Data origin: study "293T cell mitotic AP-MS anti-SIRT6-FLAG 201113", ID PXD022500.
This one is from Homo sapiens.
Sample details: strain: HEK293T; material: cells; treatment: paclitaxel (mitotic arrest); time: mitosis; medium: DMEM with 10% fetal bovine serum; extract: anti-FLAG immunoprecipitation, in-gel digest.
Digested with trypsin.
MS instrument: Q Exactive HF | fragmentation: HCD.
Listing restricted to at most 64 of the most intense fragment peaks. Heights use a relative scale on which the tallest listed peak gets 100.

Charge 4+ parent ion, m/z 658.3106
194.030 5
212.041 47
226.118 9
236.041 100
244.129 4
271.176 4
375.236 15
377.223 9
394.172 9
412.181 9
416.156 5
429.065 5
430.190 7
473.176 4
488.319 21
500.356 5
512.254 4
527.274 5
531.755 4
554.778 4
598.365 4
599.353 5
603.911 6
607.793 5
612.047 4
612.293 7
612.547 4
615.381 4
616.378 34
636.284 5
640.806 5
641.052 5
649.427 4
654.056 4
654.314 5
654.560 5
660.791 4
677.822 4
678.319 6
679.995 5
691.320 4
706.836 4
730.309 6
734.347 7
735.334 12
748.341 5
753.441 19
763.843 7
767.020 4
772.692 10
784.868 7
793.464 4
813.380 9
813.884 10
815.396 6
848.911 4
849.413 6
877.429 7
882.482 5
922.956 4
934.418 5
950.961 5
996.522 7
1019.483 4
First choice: ADKDYHFK[Carbamidomethyl]VDNDENEHQLSLR (uncertain); ADKDYH[Carbamidomethyl]FKVDNDENEHQLSLR (outside chance)
The peaks do not settle the modification site.
Precursor neutral mass: 2629.213 Da
Identified fragments for the first candidate: int. DK 244.129; y2-NH3 271.176; y3 375.236; y6 2+ 377.223; b4-H2O 412.181; int. DYH 416.156; b4 430.190; y4 488.319; b8 2+ 531.755; y9-NH3 2+ 554.778; y5-H2O 598.365; y5-NH3 599.353; y10-NH3 2+ 612.293; y5 616.378; precursor-NH3 4+ 654.056; y11 2+ 677.822; y11 2+ isotope 678.319; y16 3+ 679.995; b6 730.309; y17 3+ 734.347; y12 2+ 735.334; y6 753.441; y18 3+ 772.692; y13 2+ 784.868; y19 3+ 815.396; y14 2+ 877.429; y7 882.482; y15 2+ 950.961; y8 996.522; y16 2+ 1019.483